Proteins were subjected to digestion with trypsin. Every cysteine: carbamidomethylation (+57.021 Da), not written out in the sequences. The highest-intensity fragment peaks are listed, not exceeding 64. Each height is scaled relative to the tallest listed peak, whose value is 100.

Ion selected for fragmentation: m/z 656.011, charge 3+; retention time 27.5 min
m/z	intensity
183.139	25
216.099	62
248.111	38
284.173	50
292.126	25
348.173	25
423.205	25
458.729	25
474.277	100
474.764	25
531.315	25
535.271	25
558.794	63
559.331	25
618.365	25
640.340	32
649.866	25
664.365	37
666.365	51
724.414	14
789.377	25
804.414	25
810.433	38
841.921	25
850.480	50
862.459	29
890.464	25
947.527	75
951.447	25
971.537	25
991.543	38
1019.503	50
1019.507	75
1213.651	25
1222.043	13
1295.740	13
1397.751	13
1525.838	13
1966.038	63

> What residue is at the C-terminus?
Lysine, written K.

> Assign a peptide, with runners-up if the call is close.
SQLSHLSHEPPLAIGDHK
Match confidence: secure, 99%
Also possible: n/a

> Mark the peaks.
y2 = 284.173; y6 = 640.340; y8 = 850.480; y9 = 947.527; y9^2+ = 474.277; y11 = 1213.651; b2 = 216.099; b6 = 666.365; b8 = 890.464; b9 = 1019.503; b10^2+ = 558.794; b13 = 1397.751; b16^2+ = 841.921; y15-18^2+ = 810.433; b5-18 = 535.271; a8 = 862.459; precursor = 1966.038; IGDH internal = 423.205

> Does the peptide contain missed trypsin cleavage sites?
Zero.